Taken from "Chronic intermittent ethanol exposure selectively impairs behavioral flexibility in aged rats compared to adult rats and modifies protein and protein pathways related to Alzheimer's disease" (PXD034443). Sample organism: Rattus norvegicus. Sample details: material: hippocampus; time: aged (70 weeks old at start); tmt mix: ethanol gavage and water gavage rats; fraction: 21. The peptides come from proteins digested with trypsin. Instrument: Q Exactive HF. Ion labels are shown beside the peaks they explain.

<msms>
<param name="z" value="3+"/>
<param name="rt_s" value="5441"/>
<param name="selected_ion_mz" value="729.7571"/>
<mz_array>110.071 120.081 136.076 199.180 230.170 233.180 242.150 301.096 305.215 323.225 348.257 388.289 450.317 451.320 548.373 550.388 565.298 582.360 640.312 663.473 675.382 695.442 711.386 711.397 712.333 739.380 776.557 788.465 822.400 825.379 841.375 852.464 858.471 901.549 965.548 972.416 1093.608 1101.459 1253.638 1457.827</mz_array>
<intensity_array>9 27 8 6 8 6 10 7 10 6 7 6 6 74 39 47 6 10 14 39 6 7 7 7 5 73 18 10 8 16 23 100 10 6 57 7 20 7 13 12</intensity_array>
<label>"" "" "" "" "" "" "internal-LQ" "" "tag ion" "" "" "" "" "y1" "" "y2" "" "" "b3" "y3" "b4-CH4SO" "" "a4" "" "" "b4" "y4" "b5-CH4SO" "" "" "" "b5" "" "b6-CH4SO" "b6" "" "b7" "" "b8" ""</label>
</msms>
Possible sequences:
  [+304.2071]-M[+15.9949]MGVLLQC[+57.0215]SAILVK[+304.2071] | 0.55
  [+304.2071]-MM[+15.9949]GVLLQC[+57.0215]SAILVK[+304.2071] | 0.40
Same sequence; the site is what is uncertain.
Measured neutral mass: 2186.249 Da